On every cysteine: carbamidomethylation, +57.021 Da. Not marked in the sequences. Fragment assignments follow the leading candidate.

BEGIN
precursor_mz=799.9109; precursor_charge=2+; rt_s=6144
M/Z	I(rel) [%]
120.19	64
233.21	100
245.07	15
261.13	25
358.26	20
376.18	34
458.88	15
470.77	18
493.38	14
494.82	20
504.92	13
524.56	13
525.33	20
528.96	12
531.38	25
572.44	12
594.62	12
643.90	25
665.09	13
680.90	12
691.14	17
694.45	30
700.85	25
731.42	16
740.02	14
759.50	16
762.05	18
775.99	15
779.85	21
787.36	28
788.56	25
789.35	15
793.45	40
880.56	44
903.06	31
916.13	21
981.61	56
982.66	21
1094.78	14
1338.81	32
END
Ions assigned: 531.38 y5, 694.45 y6, 880.56 y7, 981.61 y8, 1094.78 y9, 1338.81 y11, 261.13 b2, 376.18 b3, 358.26 b3-H2O, 233.21 a2, 982.66 y8 isotope
Candidate: FLDELTWYAEALK
Probability: 0.99
Elemental formula: C77H111N15O22 | Calculated mass: 1597.8028 Da | Precursor mass error: +2.8 ppm | Explained intensity: 41% | Bond coverage: 7 of 12 | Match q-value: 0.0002 | Observed mass: 1597.807 Da

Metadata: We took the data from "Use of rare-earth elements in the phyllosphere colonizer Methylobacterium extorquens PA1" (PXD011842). Species of origin: Methylorubrum extorquens PA1. Recorded for this sample: strain: PA1; material: bacterial cells; setting: in planta (Arabidopsis thaliana phyllosphere). Enzymatic digestion was performed using trypsin. Fragmentation was carried out by HCD, with Orbitrap Fusion as the instrument. Fragments were measured at unit resolution, so match them within 0.5 m/z.